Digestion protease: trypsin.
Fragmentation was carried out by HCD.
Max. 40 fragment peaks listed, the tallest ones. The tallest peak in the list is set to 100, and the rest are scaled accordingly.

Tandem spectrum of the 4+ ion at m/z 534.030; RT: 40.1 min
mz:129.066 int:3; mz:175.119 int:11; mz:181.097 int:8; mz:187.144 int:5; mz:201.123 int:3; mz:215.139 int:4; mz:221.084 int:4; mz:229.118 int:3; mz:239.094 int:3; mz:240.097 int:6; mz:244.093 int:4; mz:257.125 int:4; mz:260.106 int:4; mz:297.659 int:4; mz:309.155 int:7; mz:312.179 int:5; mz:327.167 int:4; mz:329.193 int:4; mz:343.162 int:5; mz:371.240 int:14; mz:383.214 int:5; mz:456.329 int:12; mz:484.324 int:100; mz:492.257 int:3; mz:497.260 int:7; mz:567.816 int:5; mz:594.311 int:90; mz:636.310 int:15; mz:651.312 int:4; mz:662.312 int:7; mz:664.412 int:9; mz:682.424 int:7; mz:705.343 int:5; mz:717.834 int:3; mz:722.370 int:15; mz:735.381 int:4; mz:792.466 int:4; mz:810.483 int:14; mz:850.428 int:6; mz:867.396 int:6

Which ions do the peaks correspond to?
[(484.324, "b4+"), (594.311, "y5+"), (722.370, "y6+"), (371.240, "b3+"), (810.483, "b7+"), (456.329, "a4+"), (175.119, "y1+"), (664.412, "b6-H2O+"), (682.424, "b6+"), (309.155, "int PTQ-H2O"), (497.260, "y4+"), (662.312, "y11++"), (850.428, "y7+"), (312.179, "y2+"), (187.144, "int TI-CO"), (343.162, "int VEN"), (705.343, "y6-NH3+"), (567.816, "b10-H2O++"), (383.214, "y3+"), (297.659, "y5++"), (257.125, "int QQ"), (260.106, "int MQ"), (792.466, "b7-H2O+"), (244.093, "int EN"), (215.139, "int TI"), (327.167, "int PTQ"), (201.123, "int VE-CO"), (717.834, "y12-NH3++"), (229.118, "int VE")]

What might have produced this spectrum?
RTILPTQVENMQQPNAHR - near certain

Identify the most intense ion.
The peak at m/z 484.324 comes from b4+, that is, the first 4 residues (RTIL), charge 1+.

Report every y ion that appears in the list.
y1, y2, y3, y4, y5, y6, y7 and y11.

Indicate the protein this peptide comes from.
Single-strand DNA endonuclease ASTE1 (ASTE1, Q2TB18), residues 350 to 367.

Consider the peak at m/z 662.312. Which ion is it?
The signal at m/z 662.312 is annotated y11++: the last 11 residues (VENMQQPNAHR), charge 2+.